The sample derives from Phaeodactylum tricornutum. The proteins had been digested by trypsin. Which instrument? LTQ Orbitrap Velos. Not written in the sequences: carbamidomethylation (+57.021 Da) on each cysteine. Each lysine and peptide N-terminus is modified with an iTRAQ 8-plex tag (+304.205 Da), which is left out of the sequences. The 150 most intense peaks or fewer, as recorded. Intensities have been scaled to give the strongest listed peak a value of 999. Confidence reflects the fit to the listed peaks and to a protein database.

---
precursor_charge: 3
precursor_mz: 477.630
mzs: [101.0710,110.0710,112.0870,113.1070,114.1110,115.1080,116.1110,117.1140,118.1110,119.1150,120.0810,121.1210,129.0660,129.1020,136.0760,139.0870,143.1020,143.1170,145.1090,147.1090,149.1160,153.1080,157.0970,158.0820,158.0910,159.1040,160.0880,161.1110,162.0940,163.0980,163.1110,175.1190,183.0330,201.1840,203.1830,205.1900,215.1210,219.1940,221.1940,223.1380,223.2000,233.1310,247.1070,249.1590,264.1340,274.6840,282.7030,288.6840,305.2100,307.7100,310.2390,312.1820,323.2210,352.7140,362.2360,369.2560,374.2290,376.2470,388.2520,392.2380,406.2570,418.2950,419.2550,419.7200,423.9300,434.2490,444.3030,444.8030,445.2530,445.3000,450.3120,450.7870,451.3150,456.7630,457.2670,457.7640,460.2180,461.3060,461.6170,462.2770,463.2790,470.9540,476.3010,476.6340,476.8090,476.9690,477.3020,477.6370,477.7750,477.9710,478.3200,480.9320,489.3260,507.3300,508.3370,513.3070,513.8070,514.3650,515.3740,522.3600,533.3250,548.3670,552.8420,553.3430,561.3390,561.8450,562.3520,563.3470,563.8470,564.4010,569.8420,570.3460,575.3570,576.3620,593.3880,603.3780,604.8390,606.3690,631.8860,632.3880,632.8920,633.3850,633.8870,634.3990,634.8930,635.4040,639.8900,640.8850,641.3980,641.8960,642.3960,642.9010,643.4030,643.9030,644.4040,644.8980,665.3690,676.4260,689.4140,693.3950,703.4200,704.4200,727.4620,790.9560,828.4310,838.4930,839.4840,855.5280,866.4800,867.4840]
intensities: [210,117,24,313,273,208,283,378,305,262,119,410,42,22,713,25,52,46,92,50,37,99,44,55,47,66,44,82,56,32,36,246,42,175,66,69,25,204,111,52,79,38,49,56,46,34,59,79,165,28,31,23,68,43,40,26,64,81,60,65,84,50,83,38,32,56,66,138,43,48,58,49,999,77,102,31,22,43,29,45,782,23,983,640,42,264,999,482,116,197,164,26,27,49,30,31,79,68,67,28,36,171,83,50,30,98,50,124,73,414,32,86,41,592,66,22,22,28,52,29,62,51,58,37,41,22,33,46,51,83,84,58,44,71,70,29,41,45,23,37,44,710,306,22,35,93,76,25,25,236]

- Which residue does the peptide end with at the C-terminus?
  It is lysine (K).

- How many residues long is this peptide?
  Peptide length = 7 residues.

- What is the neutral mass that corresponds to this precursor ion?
  1429.868 Da, calculated as (m/z − 1.00728) × 3.

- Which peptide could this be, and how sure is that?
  {"TGIQYLK": 0.99}

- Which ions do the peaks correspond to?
    101.0710 imm. Q
  113.1070 tag reporter
  114.1110 tag reporter
  115.1080 tag reporter
  116.1110 tag reporter
  117.1140 tag reporter
  118.1110 tag reporter
  119.1150 tag reporter
  121.1210 tag reporter
  136.0760 imm. Y
  282.7030 y2 2+
  305.2100 cleaved tag
  406.2570 b1
  451.3150 y1
  463.2790 b2
  548.3670 a3
  564.4010 y2
  576.3620 b3
  676.4260 a4
  704.4200 b4
  727.4620 y3
  838.4930 y4-NH3
  839.4840 a5
  867.4840 b5